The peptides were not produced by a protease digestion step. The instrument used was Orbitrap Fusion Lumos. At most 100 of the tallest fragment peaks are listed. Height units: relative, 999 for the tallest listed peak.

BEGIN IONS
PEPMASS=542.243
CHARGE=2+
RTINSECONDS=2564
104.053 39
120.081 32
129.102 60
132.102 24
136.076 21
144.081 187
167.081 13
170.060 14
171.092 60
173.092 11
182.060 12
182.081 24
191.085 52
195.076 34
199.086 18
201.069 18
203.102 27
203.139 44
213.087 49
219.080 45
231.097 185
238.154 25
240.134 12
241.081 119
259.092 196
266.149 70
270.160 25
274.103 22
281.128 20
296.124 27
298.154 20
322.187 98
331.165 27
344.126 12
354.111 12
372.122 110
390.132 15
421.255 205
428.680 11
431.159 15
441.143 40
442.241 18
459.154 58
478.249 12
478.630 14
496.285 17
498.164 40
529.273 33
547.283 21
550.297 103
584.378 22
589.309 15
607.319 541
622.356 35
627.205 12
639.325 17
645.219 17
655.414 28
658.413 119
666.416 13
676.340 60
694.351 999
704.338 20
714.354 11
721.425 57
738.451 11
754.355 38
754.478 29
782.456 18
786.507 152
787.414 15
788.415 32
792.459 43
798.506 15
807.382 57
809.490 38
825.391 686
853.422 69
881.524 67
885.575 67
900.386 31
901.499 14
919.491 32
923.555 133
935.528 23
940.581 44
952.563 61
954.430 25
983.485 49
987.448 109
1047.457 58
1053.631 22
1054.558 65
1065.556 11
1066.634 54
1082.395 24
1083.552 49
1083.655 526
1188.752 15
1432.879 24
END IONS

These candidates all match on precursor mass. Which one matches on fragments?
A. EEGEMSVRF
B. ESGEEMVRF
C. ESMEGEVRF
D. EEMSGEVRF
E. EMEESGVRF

Candidate D. The b and y ions that match come to 6 for A, 4 for B, 5 for C, 9 for D and 5 for E.

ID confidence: 0.99
Annotated peaks: 104.053 -> immonium M; 120.081 -> immonium F; 191.085 -> internal MS-CO; 201.069 -> internal MS-H2O; 219.080 -> internal MS; 231.097 -> a2+; 241.081 -> b2-H2O+; 259.092 -> b2+; 274.103 -> internal SGE; 322.187 -> y2+; 372.122 -> b3-H2O+; 390.132 -> b3+; 421.255 -> y3+; 442.241 -> internal GEVR; 459.154 -> b4-H2O+; 550.297 -> y4+; 589.309 -> y5-H2O+; 607.319 -> y5+; 645.219 -> b6-H2O+; 676.340 -> y6-H2O+; 694.351 -> y6+; 807.382 -> y7-H2O+; 825.391 -> y7+; 900.386 -> b8-H2O+; 954.430 -> y8+